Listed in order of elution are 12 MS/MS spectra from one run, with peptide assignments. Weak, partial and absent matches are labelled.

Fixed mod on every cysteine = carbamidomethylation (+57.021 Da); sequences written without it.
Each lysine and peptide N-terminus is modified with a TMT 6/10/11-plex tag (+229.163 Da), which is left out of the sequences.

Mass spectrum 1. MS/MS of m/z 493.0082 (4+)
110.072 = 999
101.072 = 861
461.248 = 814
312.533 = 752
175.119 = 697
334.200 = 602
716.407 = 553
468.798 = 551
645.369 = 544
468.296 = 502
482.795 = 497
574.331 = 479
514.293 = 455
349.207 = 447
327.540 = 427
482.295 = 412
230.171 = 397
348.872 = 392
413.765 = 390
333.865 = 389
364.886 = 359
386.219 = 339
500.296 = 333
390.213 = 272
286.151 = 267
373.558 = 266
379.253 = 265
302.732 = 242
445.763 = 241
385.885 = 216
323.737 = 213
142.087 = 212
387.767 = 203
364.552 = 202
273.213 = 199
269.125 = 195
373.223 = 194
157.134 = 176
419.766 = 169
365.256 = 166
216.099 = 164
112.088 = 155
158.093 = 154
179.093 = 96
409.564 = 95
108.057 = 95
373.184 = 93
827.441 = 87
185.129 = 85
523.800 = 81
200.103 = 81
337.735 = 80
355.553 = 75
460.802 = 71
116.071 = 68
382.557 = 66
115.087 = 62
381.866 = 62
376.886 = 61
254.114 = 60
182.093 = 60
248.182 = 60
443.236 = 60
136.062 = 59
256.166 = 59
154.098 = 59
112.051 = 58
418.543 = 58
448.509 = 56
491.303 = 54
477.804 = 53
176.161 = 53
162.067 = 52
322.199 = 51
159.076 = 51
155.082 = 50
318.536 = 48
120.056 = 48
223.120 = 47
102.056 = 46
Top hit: KSM(ox)S(ph)HQAAIASQR [0.85] / KS(ph)M(ox)SHQAAIASQR [0.15]
The peaks do not settle the modification site.
Protein: Vacuolar protein sorting-associated protein 26B (Vps26b, Q8C0E2)
Organism: Mus musculus
Stretches of unproven order: K1-S2, M3-Q6, S11-Q12
Peak annotations (first sequence):
- H immonium, 110.072
- Q immonium, 101.072
- y4, 461.248
- y1, 175.119
- y7, 716.407
- y6, 645.369
- y5, 574.331
- b5-H3PO4++, 514.293
- whole tag, 230.171
- y3, 390.213
- y2-NH3, 286.151
- b4-H3PO4++, 445.763
- R-NH3 immonium, 112.088
- y1-NH3, 158.093
- y3-NH3, 373.184
- y8-NH3, 827.441
- b2++, 337.735
- y4-H2O, 443.236
- internal AAI, 256.166
- b6+++, 418.543

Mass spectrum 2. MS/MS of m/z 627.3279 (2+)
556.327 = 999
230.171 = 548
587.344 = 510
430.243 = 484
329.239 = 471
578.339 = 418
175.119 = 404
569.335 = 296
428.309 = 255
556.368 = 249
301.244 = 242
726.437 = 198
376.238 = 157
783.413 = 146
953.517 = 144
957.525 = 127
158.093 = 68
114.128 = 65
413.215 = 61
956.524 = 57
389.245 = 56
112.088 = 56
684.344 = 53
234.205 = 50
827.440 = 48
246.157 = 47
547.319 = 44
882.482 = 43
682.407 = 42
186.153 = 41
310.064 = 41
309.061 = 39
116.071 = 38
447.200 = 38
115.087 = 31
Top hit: VVQTS(ph)PSAR [0.90] / VVQT(ph)SPSAR [0.05]
The peaks do not settle the modification site.
Protein: Centrosomal protein of 170 kDa protein B (Cep170b, Q80U49)
Organism: Mus musculus
Stretches of unproven order: T4-S5, P6-S7
Peak annotations (first sequence):
- whole tag, 230.171
- y4, 430.243
- b1, 329.239
- precursor-H3PO4++, 578.339
- y1, 175.119
- b2, 428.309
- b3, 556.368
- a1, 301.244
- b5-H3PO4, 726.437
- y1-NH3, 158.093
- y4-NH3, 413.215
- R-NH3 immonium, 112.088
- y8-H3PO4, 827.440
- y2, 246.157

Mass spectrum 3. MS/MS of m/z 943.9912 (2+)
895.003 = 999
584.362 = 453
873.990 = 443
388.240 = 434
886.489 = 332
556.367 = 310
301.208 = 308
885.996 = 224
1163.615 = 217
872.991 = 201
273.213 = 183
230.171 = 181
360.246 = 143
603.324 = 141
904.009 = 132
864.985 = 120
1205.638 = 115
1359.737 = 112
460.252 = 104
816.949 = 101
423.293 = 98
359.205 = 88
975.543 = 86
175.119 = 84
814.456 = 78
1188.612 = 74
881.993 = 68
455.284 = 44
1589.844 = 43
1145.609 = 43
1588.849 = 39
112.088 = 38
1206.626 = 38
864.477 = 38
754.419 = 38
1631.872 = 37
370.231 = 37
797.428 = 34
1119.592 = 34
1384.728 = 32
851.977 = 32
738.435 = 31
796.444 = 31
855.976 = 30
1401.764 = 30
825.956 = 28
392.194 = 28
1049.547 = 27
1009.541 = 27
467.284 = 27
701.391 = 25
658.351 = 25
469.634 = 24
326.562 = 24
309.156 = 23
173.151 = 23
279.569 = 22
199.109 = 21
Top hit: ASPVPGPGT(ph)PTRTPSR [0.99]
Protein: TBC1 domain family member 10B (Tbc1d10b, Q8BHL3)
Organism: Mus musculus
Stretches of unproven order: P3-V4, P5-G6, P7-T9, P10-R12, P14-S15
Peak annotations:
- precursor-H3PO4++, 895.003
- b4, 584.362
- b2, 388.240
- a4, 556.367
- b1, 301.208
- a1, 273.213
- whole tag, 230.171
- a2, 360.246
- y12-H3PO4++, 603.324
- y12-H3PO4, 1205.638
- y4, 460.252
- y3, 359.205
- b9-H3PO4, 975.543
- y1, 175.119
- y7, 814.456
- R-NH3 immonium, 112.088
- b2-H2O, 370.231
- y7-NH3, 797.428
- b6, 738.435
- y7-H2O, 796.444
- y14-H3PO4, 1401.764
- b3-H2O, 467.284
- y14-H3PO4++, 701.391
- internal PGPG, 309.156
- internal PT, 199.109

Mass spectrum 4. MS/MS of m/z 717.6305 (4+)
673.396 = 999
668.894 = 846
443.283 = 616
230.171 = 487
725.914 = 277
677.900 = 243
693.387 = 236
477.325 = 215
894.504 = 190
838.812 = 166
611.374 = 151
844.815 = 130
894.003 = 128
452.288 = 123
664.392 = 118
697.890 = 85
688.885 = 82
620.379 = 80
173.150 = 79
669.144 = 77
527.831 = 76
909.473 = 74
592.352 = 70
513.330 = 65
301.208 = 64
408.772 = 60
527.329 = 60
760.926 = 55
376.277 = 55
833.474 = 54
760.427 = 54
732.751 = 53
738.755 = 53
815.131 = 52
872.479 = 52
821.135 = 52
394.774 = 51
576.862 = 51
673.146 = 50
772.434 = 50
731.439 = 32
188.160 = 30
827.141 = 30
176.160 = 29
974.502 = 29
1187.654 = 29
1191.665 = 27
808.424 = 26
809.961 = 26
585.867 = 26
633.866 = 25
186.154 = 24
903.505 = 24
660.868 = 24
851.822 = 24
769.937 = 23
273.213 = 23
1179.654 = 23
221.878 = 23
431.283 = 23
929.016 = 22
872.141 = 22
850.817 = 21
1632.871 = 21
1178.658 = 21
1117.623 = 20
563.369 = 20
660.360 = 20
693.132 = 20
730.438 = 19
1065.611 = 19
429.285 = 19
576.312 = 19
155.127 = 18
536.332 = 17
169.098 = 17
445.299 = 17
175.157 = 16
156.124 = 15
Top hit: AGTKS(ph)PAVS(ph)PSKTSEDTK [0.95]
Protein: Beta-adducin (Add2, Q9QYB8)
Organism: Mus musculus
Stretches of unproven order: G2-K4, S5-A7, V8-S9, P10-S11, S14-E15
Peak annotations:
- b5-H3PO4++, 443.283
- whole tag, 230.171
- y9++, 725.914
- y2, 477.325
- y13-H3PO4++ 13C, 894.504
- y13-H3PO4++, 894.003
- b7-H3PO4++ 13C, 527.831
- y6, 909.473
- y3, 592.352
- b1, 301.208
- b4++, 408.772
- b7-H3PO4++, 527.329
- y10-H3PO4++ 13C, 760.926
- y1, 376.277
- y10-H3PO4++, 760.427
- b8-H3PO4++, 576.862
- y5, 808.424
- y11-H3PO4++, 809.961
- y7++, 633.866
- a1, 273.213
- a3, 431.283
- b9-H3PO4++, 660.360
- precursor-H3PO4++++, 693.132
- b7++, 576.312

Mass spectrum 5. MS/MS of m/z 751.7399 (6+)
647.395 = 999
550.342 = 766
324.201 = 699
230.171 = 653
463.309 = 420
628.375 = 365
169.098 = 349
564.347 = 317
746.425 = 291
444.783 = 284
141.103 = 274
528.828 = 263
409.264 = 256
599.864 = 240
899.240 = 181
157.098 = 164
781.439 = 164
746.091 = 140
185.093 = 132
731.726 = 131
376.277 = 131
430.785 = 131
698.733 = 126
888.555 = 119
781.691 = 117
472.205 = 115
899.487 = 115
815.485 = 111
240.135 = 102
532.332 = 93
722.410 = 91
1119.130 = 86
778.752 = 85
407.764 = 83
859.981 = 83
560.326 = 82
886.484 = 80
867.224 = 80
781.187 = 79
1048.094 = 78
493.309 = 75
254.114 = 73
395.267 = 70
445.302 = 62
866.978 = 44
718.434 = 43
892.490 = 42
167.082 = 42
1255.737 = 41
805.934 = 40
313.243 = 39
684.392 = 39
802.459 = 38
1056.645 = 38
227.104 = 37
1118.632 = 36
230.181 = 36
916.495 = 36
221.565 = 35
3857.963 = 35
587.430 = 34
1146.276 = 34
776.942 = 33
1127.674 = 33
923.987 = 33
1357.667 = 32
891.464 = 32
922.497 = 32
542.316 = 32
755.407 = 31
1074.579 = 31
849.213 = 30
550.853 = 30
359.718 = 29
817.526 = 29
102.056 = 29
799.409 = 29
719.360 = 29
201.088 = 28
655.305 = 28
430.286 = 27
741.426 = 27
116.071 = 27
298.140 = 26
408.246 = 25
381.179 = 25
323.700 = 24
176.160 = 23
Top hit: KTEAPAAAGPEAKS(ph)DAAPAASDSKPSSAEPAPSSK [0.60] / KTEAPAAAGPEAKSDAAPAASDSKPSS(ph)AEPAPSSK [0.15] / KTEAPAAAGPEAKSDAAPAASDSKPS(ph)SAEPAPSSK [0.10] / KTEAPAAAGPEAKSDAAPAAS(ph)DSKPSSAEPAPSSK [0.05]
The peaks do not settle the modification site.
Protein: Brain acid soluble protein 1 (Basp1, Q91XV3)
Organism: Mus musculus
Peak annotations (first sequence):
- y4, 647.395
- y3, 550.342
- y4++, 324.201
- whole tag, 230.171
- y2, 463.309
- b9++, 628.375
- internal AP, 169.098
- b7++, 564.347
- b4++, 444.783
- internal AP-CO, 141.103
- b6++, 528.828
- b3++, 409.264
- b8++, 599.864
- internal PS-CO, 157.098
- internal PS, 185.093
- y1, 376.277
- b4, 888.555
- internal PSSAE, 472.205
- y6, 815.485
- internal APA, 240.135
- y3-H2O, 532.332
- b17-H3PO4++ 13C, 1119.130
- b17+++, 778.752
- internal DSK, 560.326
- b5++, 493.309
- y2-H2O, 445.302
- y5, 718.434
- internal PS-H2O, 167.082
- b9, 1255.737
- b6, 1056.645
- internal PE, 227.104
- b17-H3PO4++, 1118.632
- b1, 587.430
- b12++, 776.942
- internal DSK-H2O, 542.316
- y5++, 359.718
- b3, 817.526
- E immonium, 102.056
- internal EA, 201.088
- b11++, 741.426
- internal EAP, 298.140
- y6++, 408.246

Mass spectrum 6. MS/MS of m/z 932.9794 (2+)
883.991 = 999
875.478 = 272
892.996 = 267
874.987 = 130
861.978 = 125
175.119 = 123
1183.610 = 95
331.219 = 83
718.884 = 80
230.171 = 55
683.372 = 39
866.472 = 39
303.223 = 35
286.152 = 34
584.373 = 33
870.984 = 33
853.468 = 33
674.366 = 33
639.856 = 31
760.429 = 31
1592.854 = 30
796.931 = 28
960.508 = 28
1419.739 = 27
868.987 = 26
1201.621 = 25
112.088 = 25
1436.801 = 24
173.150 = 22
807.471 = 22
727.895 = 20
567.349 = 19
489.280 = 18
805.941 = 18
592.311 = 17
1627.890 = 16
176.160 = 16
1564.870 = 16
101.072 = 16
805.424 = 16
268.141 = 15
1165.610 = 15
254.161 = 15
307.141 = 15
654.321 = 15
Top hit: TPRPGS(ph)AESALSVQR [0.99]
Protein: Palmitoyltransferase ZDHHC8 (Zdhhc8, Q5Y5T5)
Organism: Mus musculus
Stretches of unproven order: P2-R3, P4-S6, A7-E8, S9-L11, S12-Q14
Peak annotations:
- precursor-H3PO4++, 883.991
- y1, 175.119
- y12-H3PO4, 1183.610
- b1, 331.219
- y14-H3PO4++, 718.884
- whole tag, 230.171
- b12-H3PO4++, 683.372
- a1, 303.223
- y2-NH3, 286.152
- b3, 584.373
- b11-H3PO4++, 639.856
- y7, 760.429
- b14-H3PO4, 1592.854
- b14-H3PO4++, 796.931
- y9, 960.508
- R-NH3 immonium, 112.088
- b6-H3PO4, 807.471
- b3-NH3, 567.349
- y4, 489.280
- y12-H3PO4++, 592.311
- Q immonium, 101.072
- b10-H3PO4, 1165.610
- internal PR, 254.161

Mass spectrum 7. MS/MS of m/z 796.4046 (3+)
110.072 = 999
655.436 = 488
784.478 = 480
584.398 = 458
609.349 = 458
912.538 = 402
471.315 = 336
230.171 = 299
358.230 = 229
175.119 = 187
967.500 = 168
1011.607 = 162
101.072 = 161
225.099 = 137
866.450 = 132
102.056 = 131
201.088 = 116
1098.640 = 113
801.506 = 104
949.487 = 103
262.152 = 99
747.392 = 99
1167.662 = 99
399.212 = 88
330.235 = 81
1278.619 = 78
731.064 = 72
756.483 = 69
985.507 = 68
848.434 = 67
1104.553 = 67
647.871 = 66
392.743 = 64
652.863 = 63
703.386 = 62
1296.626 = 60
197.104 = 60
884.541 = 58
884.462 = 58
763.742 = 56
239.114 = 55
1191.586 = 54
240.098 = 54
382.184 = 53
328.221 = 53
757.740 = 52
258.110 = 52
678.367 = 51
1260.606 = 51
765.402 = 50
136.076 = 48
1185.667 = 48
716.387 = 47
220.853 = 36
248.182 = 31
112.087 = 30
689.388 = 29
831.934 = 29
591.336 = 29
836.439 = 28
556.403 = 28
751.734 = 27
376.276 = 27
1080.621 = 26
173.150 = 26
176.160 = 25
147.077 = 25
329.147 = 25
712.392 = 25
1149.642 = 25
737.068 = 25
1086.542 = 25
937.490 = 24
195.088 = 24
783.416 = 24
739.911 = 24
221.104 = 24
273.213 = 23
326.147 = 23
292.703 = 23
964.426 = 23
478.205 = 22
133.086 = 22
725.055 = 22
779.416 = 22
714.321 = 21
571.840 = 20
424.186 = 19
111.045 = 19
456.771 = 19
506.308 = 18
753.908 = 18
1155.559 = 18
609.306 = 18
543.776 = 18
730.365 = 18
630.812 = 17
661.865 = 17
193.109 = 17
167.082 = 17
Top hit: QLLAEQVSSHTTSS(ph)PLHSR [0.95]
Protein: Syntaxin-16 (Stx16, Q8BVI5)
Organism: Mus musculus
Stretches of unproven order: T12-S14, P15-L16
Peak annotations:
- H immonium, 110.072
- b4, 655.436
- b5, 784.478
- b3, 584.398
- y5, 609.349
- b6, 912.538
- b2, 471.315
- whole tag, 230.171
- b1, 358.230
- y1, 175.119
- y9-H3PO4, 967.500
- b7, 1011.607
- Q immonium, 101.072
- internal SH, 225.099
- y8-H3PO4, 866.450
- E immonium, 102.056
- internal AE, 201.088
- b8, 1098.640
- y2, 262.152
- b9-H2O, 1167.662
- y3, 399.212
- a1, 330.235
- y12-H3PO4, 1278.619
- a5, 756.483
- y10-H3PO4, 1104.553
- b10-H2O++, 652.863
- b11-H2O++, 703.386
- internal SH-CO, 197.104
- a6, 884.541
- precursor-H3PO4+++, 763.742
- internal HT, 239.114
- y11-H3PO4, 1191.586
- internal EQ-H2O, 240.098
- y3-NH3, 382.184
- internal EQ, 258.110
- y6-H3PO4, 678.367
- y7-H3PO4, 765.402
- b9, 1185.667
- R-NH3 immonium, 112.087
- y5-H2O, 591.336
- a3, 556.403
- b8-H2O, 1080.621
- internal AEQ, 329.147
- b11++, 712.392
- internal HT-H2O, 221.104
- internal SHT, 326.147
- y8, 964.426
- b12-H2O++, 753.908
- b10++, 661.865

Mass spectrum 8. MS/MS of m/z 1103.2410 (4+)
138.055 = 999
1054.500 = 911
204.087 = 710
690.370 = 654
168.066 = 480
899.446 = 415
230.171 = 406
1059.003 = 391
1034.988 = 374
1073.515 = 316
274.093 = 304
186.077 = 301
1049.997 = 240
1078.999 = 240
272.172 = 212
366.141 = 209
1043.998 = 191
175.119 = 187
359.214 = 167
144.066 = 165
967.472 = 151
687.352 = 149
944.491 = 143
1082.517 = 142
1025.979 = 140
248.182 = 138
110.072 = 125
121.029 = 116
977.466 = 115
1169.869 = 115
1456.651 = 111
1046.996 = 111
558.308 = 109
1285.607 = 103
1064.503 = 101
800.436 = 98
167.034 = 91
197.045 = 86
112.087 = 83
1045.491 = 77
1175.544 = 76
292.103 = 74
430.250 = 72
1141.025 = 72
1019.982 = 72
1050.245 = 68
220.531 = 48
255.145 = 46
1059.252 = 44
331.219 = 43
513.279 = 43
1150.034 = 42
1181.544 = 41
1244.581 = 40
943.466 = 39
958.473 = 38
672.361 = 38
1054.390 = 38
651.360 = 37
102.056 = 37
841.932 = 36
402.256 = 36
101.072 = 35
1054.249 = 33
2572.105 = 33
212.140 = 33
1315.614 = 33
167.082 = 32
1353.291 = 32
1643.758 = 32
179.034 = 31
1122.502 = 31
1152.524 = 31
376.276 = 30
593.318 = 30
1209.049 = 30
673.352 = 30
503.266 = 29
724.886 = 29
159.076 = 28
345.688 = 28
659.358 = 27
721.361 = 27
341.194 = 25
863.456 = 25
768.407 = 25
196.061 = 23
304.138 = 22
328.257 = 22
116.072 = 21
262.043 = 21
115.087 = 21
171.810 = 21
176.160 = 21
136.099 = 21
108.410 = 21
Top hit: EAQELGSPEDRLQDS(ph)SDPDTGSEEEVSSRLS(ph)PPHSPR [0.35] / EAQELGSPEDRLQDSS(ph)DPDTGSEEEVSSRLS(ph)PPHSPR [0.30] / EAQELGSPEDRLQDS(ph)SDPDTGS(ph)EEEVSSRLSPPHSPR [0.05] / EAQELGSPEDRLQDS(ph)SDPDTGSEEEVS(ph)SRLSPPHSPR [0.05] / none of these [0.25]
The peaks do not settle the modification site.
Peak annotations (first sequence):
- y6, 690.370
- b14++, 899.446
- whole tag, 230.171
- b17-H3PO4++, 1034.988
- y20-H3PO4++, 1073.515
- y2, 272.172
- y1, 175.119
- b1, 359.214
- y18-H3PO4++, 967.472
- b4, 687.352
- b7, 944.491
- H immonium, 110.072
- b16-H3PO4++, 977.466
- b3, 558.308
- b10, 1285.607
- b5, 800.436
- R-NH3 immonium, 112.087
- b2, 430.250
- b19-H3PO4++, 1141.025
- y2-NH3, 255.145
- a1, 331.219
- internal DRLQ, 513.279
- y6-H2O, 672.361
- y12-H3PO4++, 651.360
- E immonium, 102.056
- b13++, 841.932
- a2, 402.256
- Q immonium, 101.072
- y20++, 1122.502
- y5, 593.318
- y6++, 345.688
- a4, 659.358
- b11++, 721.361
- y3-H2O, 341.194

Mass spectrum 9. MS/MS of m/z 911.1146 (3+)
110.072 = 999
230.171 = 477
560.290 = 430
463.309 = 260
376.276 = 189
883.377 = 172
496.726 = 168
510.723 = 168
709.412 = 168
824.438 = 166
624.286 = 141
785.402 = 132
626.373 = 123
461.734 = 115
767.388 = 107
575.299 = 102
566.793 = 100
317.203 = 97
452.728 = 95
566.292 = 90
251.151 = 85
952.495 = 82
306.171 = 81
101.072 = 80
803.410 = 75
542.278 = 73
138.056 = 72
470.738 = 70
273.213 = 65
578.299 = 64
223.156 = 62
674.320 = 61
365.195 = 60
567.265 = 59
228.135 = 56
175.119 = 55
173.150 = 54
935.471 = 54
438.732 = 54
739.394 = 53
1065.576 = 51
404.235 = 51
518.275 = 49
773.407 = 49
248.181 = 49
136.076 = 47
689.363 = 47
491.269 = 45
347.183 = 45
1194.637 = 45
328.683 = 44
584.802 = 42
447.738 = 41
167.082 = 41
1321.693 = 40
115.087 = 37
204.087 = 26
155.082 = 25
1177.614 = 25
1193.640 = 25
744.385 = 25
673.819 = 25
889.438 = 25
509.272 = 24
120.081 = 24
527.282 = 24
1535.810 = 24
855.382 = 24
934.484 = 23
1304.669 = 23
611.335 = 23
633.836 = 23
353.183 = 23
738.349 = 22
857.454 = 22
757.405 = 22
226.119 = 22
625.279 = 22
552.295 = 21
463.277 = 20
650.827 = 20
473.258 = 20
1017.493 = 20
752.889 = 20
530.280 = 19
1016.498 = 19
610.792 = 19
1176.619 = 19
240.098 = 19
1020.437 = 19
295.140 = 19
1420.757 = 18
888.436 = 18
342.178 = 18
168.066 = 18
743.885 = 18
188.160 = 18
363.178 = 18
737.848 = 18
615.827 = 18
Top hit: SSSS(ph)PQHLNVQQLQDM(ox)YSK [0.98]
Protein: Potassium voltage-gated channel subfamily B member 1 (Kcnb1, Q03717)
Organism: Mus musculus
Stretches of unproven order: S4-Q6, Q12-L13
Peak annotations:
- H immonium, 110.072
- whole tag, 230.171
- b4-H3PO4, 560.290
- y2, 463.309
- y1, 376.276
- b6, 883.377
- b7++, 510.723
- y4-CH4SO, 709.412
- y5-CH4SO, 824.438
- b9++, 624.286
- b6-H3PO4, 785.402
- y3, 626.373
- b7-H3PO4++, 461.734
- b9-H3PO4++, 575.299
- b1, 317.203
- internal HL, 251.151
- y6-CH4SO, 952.495
- Q immonium, 101.072
- y2-H2O++, 223.156
- internal HLN, 365.195
- b8++, 567.265
- internal LN, 228.135
- y7-CH4SO, 1065.576
- b2, 404.235
- b8-H3PO4++, 518.275
- y4, 773.407
- Y immonium, 136.076
- b3, 491.269
- y9-CH4SO, 1321.693
- y8-CH4SO, 1193.640
- b10++, 673.819
- a6, 855.382
- b11++ 13C, 738.349
- internal PQ, 226.119
- a3, 463.277
- b3-H2O, 473.258
- y6 13C, 1017.493
- b12-H3PO4++, 752.889
- y6, 1016.498
- b7, 1020.437
- y10-CH4SO, 1420.757
- y5, 888.436
- internal NVQ, 342.178
- internal PQH, 363.178
- b11++, 737.848

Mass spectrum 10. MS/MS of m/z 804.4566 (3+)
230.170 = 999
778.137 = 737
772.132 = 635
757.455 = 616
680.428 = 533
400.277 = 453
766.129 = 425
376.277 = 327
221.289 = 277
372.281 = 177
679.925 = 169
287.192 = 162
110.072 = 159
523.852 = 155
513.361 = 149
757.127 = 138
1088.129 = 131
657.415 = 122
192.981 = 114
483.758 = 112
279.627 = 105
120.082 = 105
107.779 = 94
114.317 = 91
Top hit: GLLSGQTS(ph)PTNAKLEK [0.60] / GLLSGQT(ph)SPTNAKLEK [0.25] / none of these [0.15]
The peaks do not settle the modification site.
Protein: BLOC-1-related complex subunit 5 (Borcs5, Q9D920)
Organism: Mus musculus
Peak annotations (first sequence):
- whole tag, 230.170
- b2, 400.277
- y1, 376.277
- a2, 372.281
- y8++, 679.925
- b1, 287.192
- y5++, 523.852
- b3, 513.361
- b5, 657.415

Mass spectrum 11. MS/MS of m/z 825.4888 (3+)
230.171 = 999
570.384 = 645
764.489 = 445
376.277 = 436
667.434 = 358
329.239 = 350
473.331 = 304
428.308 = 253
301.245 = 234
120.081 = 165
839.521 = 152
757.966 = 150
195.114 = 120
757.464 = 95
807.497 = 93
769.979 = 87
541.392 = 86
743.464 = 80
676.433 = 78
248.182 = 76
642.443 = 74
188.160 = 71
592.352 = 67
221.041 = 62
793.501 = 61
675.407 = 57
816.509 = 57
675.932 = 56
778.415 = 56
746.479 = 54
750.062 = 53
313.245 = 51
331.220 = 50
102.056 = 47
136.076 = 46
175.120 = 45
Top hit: VVITQS(ph)PGKYVPPPPK [0.95]
Protein: Transmembrane protein 185B (Tmem185b, Q8R3R5)
Organism: Mus musculus
Stretches of unproven order: Q5-V11
Peak annotations:
- whole tag, 230.171
- y3, 570.384
- y5, 764.489
- y1, 376.277
- y4, 667.434
- b1, 329.239
- y2, 473.331
- b2, 428.308
- a1, 301.245
- b6-H3PO4, 839.521
- b10-H3PO4++ 13C, 757.966
- internal PP, 195.114
- b10-H3PO4++, 757.464
- b3, 541.392
- b9-H3PO4++ 13C, 676.433
- b4, 642.443
- internal PGKY, 675.407
- b9-H3PO4++, 675.932
- Y immonium, 136.076

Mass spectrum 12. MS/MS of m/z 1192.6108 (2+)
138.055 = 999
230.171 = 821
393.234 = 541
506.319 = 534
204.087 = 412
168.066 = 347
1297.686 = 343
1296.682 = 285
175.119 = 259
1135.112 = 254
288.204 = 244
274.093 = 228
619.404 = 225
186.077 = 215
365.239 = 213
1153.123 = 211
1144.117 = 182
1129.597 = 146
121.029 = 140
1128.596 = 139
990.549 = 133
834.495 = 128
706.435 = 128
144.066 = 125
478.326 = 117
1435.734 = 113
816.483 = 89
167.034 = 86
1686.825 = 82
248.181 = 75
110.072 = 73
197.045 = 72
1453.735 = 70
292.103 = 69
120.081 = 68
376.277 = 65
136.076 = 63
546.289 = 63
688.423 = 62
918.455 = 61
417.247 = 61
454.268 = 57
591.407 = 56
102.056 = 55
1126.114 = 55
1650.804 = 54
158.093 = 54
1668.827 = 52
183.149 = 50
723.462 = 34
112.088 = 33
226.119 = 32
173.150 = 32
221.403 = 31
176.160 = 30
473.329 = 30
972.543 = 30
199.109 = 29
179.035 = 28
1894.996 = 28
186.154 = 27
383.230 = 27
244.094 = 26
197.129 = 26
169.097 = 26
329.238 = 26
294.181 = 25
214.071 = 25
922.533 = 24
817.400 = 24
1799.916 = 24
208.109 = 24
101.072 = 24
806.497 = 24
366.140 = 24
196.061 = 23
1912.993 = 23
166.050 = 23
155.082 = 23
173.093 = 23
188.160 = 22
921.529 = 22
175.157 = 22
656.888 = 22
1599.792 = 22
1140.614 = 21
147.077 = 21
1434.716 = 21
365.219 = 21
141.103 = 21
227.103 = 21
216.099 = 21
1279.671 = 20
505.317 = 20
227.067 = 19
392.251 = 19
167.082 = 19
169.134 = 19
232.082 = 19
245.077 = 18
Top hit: YLLSQSS(ph)PAPLTAAEEELR [0.98]
Protein: Twinfilin-1 (Twf1, Q91YR1)
Organism: Mus musculus
Stretches of unproven order: P8-A9, P10-L11, A13-E15
Peak annotations:
- whole tag, 230.171
- b1, 393.234
- b2, 506.319
- y12 13C, 1297.686
- y12, 1296.682
- y1, 175.119
- y2, 288.204
- b3, 619.404
- a1, 365.239
- y10 13C, 1129.597
- y10, 1128.596
- b7-H3PO4, 990.549
- b5, 834.495
- b4, 706.435
- a2, 478.326
- b5-H2O, 816.483
- Y immonium, 136.076
- y4, 546.289
- b4-H2O, 688.423
- y8, 918.455
- y3, 417.247
- internal PLTAA, 454.268
- a3, 591.407
- E immonium, 102.056
- y1-NH3, 158.093
- R-NH3 immonium, 112.088
- internal APLT, 383.230
- b6 13C, 922.533
- y7, 817.400
- Q immonium, 101.072
- a5, 806.497
- b6, 921.529

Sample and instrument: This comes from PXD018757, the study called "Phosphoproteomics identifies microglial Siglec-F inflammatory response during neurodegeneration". Sample origin: Mus musculus. Sample details: method: TMT labelled, phosphopeptide enrichment, LC-MS/MS. Digest: trypsin. Fragmentation method: HCD.